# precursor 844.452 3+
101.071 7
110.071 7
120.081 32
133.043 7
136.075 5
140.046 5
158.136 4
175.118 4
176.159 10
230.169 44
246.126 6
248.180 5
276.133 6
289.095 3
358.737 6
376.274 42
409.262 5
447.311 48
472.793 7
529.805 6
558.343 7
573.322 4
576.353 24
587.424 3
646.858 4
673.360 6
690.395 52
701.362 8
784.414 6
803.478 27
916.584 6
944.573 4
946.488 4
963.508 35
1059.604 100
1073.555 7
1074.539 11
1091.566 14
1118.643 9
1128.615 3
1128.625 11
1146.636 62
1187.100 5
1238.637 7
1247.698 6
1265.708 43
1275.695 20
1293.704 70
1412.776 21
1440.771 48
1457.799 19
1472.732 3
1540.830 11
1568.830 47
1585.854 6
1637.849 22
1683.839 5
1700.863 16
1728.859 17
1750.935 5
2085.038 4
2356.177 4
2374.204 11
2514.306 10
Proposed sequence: [TMT6plex]-K[TMT6plex]EEVDSFFQC[Carbamidomethyl]LNEAK[TMT6plex]
Confidence in the match: 99%
Competing matches: -
Backbone bonds with an ion: 13 of 14
Source protein: Dynein regulatory complex subunit 3 (NEMVEDRAFT_v1g244599, A7SDZ3)
Organism: Nematostella vectensis
Order not fixed by the main ion series: E3-V4
Peaks accounted for: 101.071 = Imm-Q, 120.081 = Imm-F, 133.043 = Imm-C(cam), 230.169 = intact tag, 276.133 = internal-FQ, 289.095 = internal-QC[Carbamidomethyl], 358.737 = b2²⁺, 376.274 = y1, 447.311 = y2, 472.793 = b4²⁺, 558.343 = y3-H2O, 576.353 = y3, 587.424 = b1, 690.395 = y4, 803.478 = y5, 916.584 = a4, 944.573 = b4, 946.488 = y6-NH3, 963.508 = y6, 1059.604 = b5, 1073.555 = y7-H2O, 1074.539 = y7-NH3, 1091.566 = y7, 1118.643 = a6, 1128.625 = b6-H2O, 1146.636 = b6, 1238.637 = y8, 1265.708 = a7, 1275.695 = b7-H2O, 1293.704 = b7, 1412.776 = a8, 1440.771 = b8, 1472.732 = y10, 1540.830 = a9, 1568.830 = b9, 1700.863 = a10, 1728.859 = b10, 2085.038 = b13

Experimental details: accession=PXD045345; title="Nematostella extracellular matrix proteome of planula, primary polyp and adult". This sample is of Nematostella vectensis origin. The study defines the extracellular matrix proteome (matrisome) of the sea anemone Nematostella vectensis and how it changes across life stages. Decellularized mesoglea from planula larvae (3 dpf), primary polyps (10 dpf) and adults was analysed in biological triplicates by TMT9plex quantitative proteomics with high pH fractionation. Sample details: material: decellularized mesoglea (extracellular matrix). Protein cleavage by trypsin. Run on Q Exactive.